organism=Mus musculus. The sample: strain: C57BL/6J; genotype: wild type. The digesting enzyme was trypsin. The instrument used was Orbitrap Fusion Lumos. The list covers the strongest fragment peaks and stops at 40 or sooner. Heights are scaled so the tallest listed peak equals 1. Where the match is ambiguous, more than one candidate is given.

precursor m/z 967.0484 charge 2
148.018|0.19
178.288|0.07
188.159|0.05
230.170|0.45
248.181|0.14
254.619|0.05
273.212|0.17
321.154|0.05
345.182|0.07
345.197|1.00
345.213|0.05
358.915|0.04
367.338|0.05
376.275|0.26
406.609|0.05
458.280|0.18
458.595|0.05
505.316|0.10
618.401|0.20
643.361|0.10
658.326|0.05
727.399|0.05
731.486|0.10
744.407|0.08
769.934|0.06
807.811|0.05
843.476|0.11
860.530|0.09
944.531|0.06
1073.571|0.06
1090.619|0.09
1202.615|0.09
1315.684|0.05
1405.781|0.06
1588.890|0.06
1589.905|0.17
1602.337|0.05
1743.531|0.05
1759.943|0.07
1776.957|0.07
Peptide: (+229.16)-N(+0.98)LANTVTEEILEK(+229.16)
Confidence: 99%
PTMs: a TMT 6/10/11-plex tag on the N-terminus, deamidation on N1 and a TMT 6/10/11-plex tag on K13
Elemental formula: C79[13C]8H147N17[15N]2O29
Precursor mass error: +0.1 ppm
Share of listed intensity explained: 64%
Backbone bonds with an ion: 11 of 12
Fragment annotation: b1 345.20 | intact tag 230.17 | y1 376.28 | y3 618.40 | b2 458.28 | b6 843.48 | b4 643.36 | y2 505.32 | y4 731.49 | y5 860.53 | y7 1090.62 | b9 1202.62 | b5 744.41 | b8 1073.57 | y12 1588.89 | b7 944.53 | b10 1315.68